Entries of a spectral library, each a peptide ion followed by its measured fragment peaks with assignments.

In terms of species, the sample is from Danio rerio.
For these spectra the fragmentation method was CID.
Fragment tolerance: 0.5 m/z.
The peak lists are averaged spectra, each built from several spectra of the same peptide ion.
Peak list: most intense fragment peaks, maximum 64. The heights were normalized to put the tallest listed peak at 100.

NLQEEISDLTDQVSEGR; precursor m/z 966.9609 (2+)
[361.20,30%] (y3), [448.20,99%] (y4), [449.20,32%] (y4 13C), [547.20,40%] (y5), [548.20,19%] (y5 13C)
[597.20,23%] (b5-NH3), [657.40,24%] (y6-H2O), [675.40,37%] (y6), [676.40,23%], [709.40,18%] (b6-H2O)
[709.80,24%], [710.40,36%] (b6-NH3), [711.40,23%], [727.40,29%] (b6), [728.40,18%]
[790.40,79%] (y7), [791.40,33%] (y7 13C), [796.60,19%], [797.60,25%], [853.80,30%]
[891.40,100%] (y8), [892.40,61%] (y8 13C), [893.60,23%], [912.40,19%] (b8-NH3), [914.00,21%]
[929.40,29%] (b8), [948.80,25%], [949.40,32%], [950.00,20%], [950.40,29%]
[958.00,65%], [958.40,70%] (precursor-H2O++), [958.80,25%], [960.20,27%], [1004.60,33%] (y9)
[1005.60,32%], [1007.40,19%], [1024.40,20%], [1025.40,33%], [1042.40,36%] (b9)
[1043.60,21%] (b9 13C), [1119.60,42%] (y10), [1120.40,23%] (y10 13C), [1121.60,19%], [1125.60,20%] (b10-H2O)
[1126.60,28%] (b10-NH3), [1143.60,32%] (b10), [1144.60,31%], [1206.60,100%] (y11), [1207.60,57%] (y11 13C)
[1208.60,27%], [1258.60,23%] (b11), [1319.60,26%] (y12), [1320.60,27%] (y12 13C), [1386.60,21%] (b12)
[1449.80,21%], [1468.60,23%], [1469.60,19%], [1485.60,74%] (b13), [1486.60,48%] (b13 13C)
[1487.60,27%], [1577.60,18%], [1701.80,22%] (b15), [1702.80,21%] (b15 13C)
Probability correct: 0.99

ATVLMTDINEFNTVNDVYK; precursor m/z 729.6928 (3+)
[310.20,5%] (y2), [385.20,5%] (b4), [468.20,4%], [476.80,5%], [498.20,9%] (b5-H2O)
[516.20,4%] (b5), [518.20,5%], [541.80,5%], [550.40,5%] (y9++), [618.20,4%]
[638.40,18%] (y5), [639.40,5%] (y5 13C), [648.80,4%], [666.80,4%], [667.20,6%]
[671.80,7%] (y11++), [672.20,7%], [686.20,4%], [695.40,8%], [716.80,7%]
[717.60,21%], [718.00,20%], [718.60,14%], [719.40,5%], [723.20,41%]
[724.00,100%] (precursor-H2O+++), [737.40,10%] (y6), [758.40,4%], [766.40,16%] (b14-H2O++), [766.80,11%]
[767.60,4%], [775.40,20%] (b14++), [776.80,6%], [777.40,6%], [778.00,6%]
[779.00,4%], [786.40,5%], [827.40,9%] (b8-H2O or y14-H2O++), [827.80,11%], [828.40,7%]
[836.80,4%], [838.40,7%] (y7), [839.40,6%], [845.40,5%] (b8), [892.80,10%]
[893.40,13%] (y15-NH3++ or y15-H2O++), [894.00,8%], [902.40,6%], [931.40,6%], [935.40,4%]
[939.40,8%], [940.00,5%], [949.40,12%] (y16-H2O++), [950.00,8%], [950.40,4%]
[952.60,5%] (y8), [953.40,5%], [958.40,7%], [959.00,7%], [959.60,6%]
[1012.40,9%], [1020.80,8%] (b18++), [1021.80,4%], [1088.60,6%] (b10)
Probability correct: 0.99

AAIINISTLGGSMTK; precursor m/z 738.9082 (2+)
[256.00,14%], [379.20,14%] (y3), [466.40,39%] (y4 or b5-NH3), [483.40,15%] (b5), [523.40,45%] (y5)
[524.40,15%] (y5 13C), [562.40,16%], [579.40,32%] (b6-NH3), [580.40,100%] (y6), [581.40,31%] (y6 13C)
[582.40,16%], [595.40,25%], [596.40,33%] (b6), [597.40,15%] (b6 13C), [668.40,16%]
[683.40,16%] (b7), [692.80,15%], [693.40,29%] (y7), [694.40,16%] (y7 13C), [702.80,16%]
[707.20,15%], [710.40,21%], [720.00,16%], [721.00,24%], [721.40,26%]
[721.80,25%], [723.40,21%], [726.20,16%], [726.80,18%], [727.80,20%]
[729.00,19%], [730.00,61%] (precursor-H2O++), [730.40,47%], [731.00,43%], [731.40,25%]
[732.00,24%], [732.40,25%], [732.80,23%], [733.80,17%], [766.60,14%]
[767.40,18%] (b8-NH3), [784.40,18%] (b8), [794.40,25%] (y8), [795.40,17%] (y8 13C), [879.60,25%] (b9-H2O)
[880.60,23%], [881.60,86%] (y9), [882.60,35%] (y9 13C), [883.40,23%], [897.60,50%] (b9)
[898.60,21%] (b9 13C), [923.00,14%], [937.60,15%] (b10-NH3), [954.60,28%] (b10), [955.60,15%] (b10 13C)
[994.60,23%] (y10), [995.60,18%] (y10 13C), [1011.60,19%] (b11), [1098.20,16%], [1098.80,14%] (b12)
[1108.60,24%] (y11), [1109.60,18%] (y11 13C), [1233.60,20%], [1330.60,15%] (b14)
Probability correct: 0.99